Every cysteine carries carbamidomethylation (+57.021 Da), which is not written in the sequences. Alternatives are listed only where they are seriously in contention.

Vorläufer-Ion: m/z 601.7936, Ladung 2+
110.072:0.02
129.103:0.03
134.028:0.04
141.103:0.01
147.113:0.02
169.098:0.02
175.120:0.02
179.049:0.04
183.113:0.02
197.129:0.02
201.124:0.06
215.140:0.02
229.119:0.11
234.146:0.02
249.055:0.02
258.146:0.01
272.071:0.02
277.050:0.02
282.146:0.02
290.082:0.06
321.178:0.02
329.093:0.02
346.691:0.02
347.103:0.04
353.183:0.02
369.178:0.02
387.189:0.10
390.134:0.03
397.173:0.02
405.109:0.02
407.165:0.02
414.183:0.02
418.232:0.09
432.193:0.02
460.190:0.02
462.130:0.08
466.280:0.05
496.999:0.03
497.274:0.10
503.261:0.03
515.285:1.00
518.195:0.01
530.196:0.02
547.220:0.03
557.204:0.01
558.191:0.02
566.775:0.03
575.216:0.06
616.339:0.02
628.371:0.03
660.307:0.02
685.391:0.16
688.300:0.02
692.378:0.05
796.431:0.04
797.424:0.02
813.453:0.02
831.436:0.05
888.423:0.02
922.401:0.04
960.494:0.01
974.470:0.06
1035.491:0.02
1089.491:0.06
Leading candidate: IDCQ[Deamidated]GIPPSSK (99%)
Modifications: deamidation on Q4
Formula: C50H83N13O19S
Bonds covered: 9 of 10
From protein: Kelch domain-containing protein 2 (KLHDC2, Q9Y2U9)
Location: 135-145
Protein's organism: Homo sapiens
Peak identities: [(147.113, "y1"), (234.146, "y2"), (321.178, "y3"), (418.232, "y4"), (515.285, "y5"), (258.146, "y5++"), (628.371, "y6"), (685.391, "y7"), (974.470, "y9"), (1089.491, "y10"), (229.119, "b2"), (518.195, "b4"), (575.216, "b5"), (688.300, "b6"), (129.103, "y1-H2O"), (497.274, "y5-H2O"), (796.431, "y8-H2O"), (557.204, "b5-H2O"), (558.191, "b5-NH3"), (201.124, "a2"), (547.220, "a5"), (660.307, "a6"), (282.146, "PPS internal"), (290.082, "CQ[Deamidated] internal"), (347.103, "CQ[Deamidated]G internal"), (369.178, "PPSS internal"), (405.109, "DCQ[Deamidated] internal"), (460.190, "CQ[Deamidated]GI internal"), (462.130, "DCQ[Deamidated]G internal")]

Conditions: The sample was prepared from Homo sapiens. The digesting enzyme was trypsin. Method used for fragmentation: HCD.